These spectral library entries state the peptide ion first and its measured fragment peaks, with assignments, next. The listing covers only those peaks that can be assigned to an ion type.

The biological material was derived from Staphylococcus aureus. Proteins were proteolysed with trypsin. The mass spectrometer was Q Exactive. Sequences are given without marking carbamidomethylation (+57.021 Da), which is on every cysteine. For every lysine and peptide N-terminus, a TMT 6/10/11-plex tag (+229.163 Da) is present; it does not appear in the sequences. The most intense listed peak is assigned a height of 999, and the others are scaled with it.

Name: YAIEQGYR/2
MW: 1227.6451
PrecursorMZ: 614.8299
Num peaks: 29
101.0715 120 Q immonium
102.0553 100 E immonium
112.0872 156 R-NH3 immonium
136.0756 836 Y immonium
158.0924 416 y1-NH3
175.1189 821 y1
193.0972 172 int GY-CO
221.0921 87 int GY
230.1701 999 tag ion
321.1555 213 y2-NH3
365.2384 299 a1
378.1769 182 y3-NH3
393.2332 500 b1
395.2036 119 y3
436.2756 132 a2
464.2704 781 b2
506.2356 160 y4-NH3
523.2623 668 y4
549.3597 144 a3
577.3546 773 b3
652.3043 159 y5
678.4022 141 a4
706.3969 885 b4
765.3883 228 y6
806.4608 86 a5
834.4553 315 b5
836.4254 616 y7
874.4496 84 b6-NH3
891.4769 582 b6
Probability correct: 99%

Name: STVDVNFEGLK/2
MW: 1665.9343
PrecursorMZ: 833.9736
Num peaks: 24
120.0809 64 F immonium
230.1699 999 tag ion
289.2071 106 a1
317.2017 238 b1
376.2754 539 y1
390.2543 95 a2
418.2495 271 b2
489.3232 111 a3
489.3597 114 y2
517.3181 178 b3
546.3807 471 y3
632.3444 952 b4
675.4238 159 y4
731.4128 214 b5
822.4915 126 y5
845.4547 227 b6
936.5347 166 y6
964.5270 44 a7
992.5237 102 b7
1035.6028 221 y7
1121.5674 115 b8
1150.6285 105 y8
1178.5881 87 b9
1291.6772 47 b10
Probability correct: 99%